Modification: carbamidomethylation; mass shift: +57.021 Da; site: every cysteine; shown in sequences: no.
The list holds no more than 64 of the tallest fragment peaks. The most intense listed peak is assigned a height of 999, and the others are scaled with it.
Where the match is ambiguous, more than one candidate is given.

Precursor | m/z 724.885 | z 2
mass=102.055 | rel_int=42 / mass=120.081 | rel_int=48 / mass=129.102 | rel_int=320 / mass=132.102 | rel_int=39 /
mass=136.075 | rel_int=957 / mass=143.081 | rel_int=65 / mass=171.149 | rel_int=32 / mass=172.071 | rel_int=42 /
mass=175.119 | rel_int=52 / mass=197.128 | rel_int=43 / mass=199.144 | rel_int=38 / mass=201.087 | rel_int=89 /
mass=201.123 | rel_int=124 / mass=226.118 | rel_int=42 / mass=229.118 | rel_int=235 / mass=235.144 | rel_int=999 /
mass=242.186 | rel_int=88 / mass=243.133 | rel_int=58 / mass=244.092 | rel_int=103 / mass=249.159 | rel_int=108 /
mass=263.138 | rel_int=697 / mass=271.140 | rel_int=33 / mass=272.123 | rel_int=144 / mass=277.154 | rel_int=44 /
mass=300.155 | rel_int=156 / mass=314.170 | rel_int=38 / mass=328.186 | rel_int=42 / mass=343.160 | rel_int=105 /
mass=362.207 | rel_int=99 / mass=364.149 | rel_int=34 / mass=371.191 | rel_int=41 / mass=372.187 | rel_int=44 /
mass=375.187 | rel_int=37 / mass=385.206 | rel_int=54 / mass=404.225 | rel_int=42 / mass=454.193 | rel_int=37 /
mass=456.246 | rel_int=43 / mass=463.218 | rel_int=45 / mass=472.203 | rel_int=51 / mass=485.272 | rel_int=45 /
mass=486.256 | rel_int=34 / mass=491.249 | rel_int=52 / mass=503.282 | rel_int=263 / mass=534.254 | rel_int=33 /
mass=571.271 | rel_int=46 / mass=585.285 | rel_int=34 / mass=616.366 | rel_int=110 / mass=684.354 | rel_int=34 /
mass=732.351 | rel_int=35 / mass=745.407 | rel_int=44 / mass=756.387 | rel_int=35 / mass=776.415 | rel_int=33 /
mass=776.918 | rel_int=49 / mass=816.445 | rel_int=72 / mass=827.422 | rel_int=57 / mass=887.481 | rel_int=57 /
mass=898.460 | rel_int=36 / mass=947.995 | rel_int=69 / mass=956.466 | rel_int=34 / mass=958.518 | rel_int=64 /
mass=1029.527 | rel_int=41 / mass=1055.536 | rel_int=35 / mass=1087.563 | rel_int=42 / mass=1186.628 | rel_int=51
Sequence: YVVEAAAEIKNEI (99%)
Theoretical neutral mass: 1447.7559 Da
Explained intensity: 77%
Precursor neutral mass: 1447.755 Da
Residues the ladder does not order: Y1-V2, N11-E12
Peak annotations: 102.055 [immonium E], 132.102 [y1], 136.075 [immonium Y], 143.081 [internal AA], 171.149 [internal VV-CO], 199.144 [internal VV], 201.087 [internal EA], 201.123 [internal VE-CO], 229.118 [internal VE], 235.144 [a2], 242.186 [internal IK], 243.133 [y2-H2O], 244.092 [internal NE], 263.138 [b2], 272.123 [internal EAA], 300.155 [internal VEA], 314.170 [internal AEI], 328.186 [internal VVE], 343.160 [internal EAAA], 362.207 [b3], 371.191 [internal VEAA], 372.187 [internal KNE], 375.187 [y3], 385.206 [internal AAEI], 485.272 [y4-H2O], 486.256 [y4-NH3], 491.249 [b4], 503.282 [y4], 616.366 [y5], 745.407 [y6], 816.445 [y7], 887.481 [y8], 958.518 [y9], 1087.563 [y10], 1186.628 [y11]

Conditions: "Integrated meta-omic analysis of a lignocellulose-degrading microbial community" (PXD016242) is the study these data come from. Digestion enzyme: trypsin. Spectra from Q Exactive, fragmentation method HCD.